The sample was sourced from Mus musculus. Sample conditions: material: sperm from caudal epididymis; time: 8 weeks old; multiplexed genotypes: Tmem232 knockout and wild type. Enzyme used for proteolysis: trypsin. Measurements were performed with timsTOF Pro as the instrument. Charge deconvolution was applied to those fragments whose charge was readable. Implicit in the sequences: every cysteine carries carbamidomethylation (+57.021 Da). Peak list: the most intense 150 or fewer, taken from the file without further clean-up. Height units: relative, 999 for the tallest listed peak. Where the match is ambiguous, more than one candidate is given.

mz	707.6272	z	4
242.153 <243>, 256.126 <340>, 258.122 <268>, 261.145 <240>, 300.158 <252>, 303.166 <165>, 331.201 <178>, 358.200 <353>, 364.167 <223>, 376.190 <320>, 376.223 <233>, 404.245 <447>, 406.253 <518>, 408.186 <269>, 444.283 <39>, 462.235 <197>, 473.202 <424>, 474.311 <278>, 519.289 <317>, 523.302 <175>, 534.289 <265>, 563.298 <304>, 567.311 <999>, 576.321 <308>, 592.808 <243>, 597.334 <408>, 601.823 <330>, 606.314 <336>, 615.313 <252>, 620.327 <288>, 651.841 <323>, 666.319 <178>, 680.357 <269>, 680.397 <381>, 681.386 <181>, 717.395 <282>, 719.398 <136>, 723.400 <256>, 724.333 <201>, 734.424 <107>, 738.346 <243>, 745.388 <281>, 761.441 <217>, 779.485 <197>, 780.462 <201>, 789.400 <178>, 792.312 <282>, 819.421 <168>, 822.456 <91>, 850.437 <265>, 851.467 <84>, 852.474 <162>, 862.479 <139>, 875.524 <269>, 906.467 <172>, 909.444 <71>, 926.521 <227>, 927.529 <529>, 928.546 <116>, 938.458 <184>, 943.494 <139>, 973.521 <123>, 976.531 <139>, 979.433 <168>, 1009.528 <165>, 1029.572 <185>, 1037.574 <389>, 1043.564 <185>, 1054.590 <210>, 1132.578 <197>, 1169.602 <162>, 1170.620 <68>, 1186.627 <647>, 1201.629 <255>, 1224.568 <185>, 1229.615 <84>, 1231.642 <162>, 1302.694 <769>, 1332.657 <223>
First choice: MKPPPKPAEPTGAWVADQFVLYLGSK
Confidence: high
Formula: C133H203N31O35S; Mass error: +0.6 ppm; Matched intensity: 28%; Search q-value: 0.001; Measured neutral mass: 2826.480 Da; Termini: one end was not made by the enzyme; Residues the ladder does not order: M1-E9, P10-G12, W14-A16, F19-V20, L23-K26
Peaks accounted for:
404.245	y4+
567.311	y5+
680.397	y6+
926.521	y8+
1054.590	y9+
1169.602	y10+
976.531	b9+
1231.642	b12+
1302.694	b13+
651.841	b13++
761.441	y7-H2O+
1037.574	y9-NH3+
519.289	y9-NH3++
331.201	b6-H2O++
1332.657	b25-NH3++
256.126	int(PTG)
376.223	int(VLY)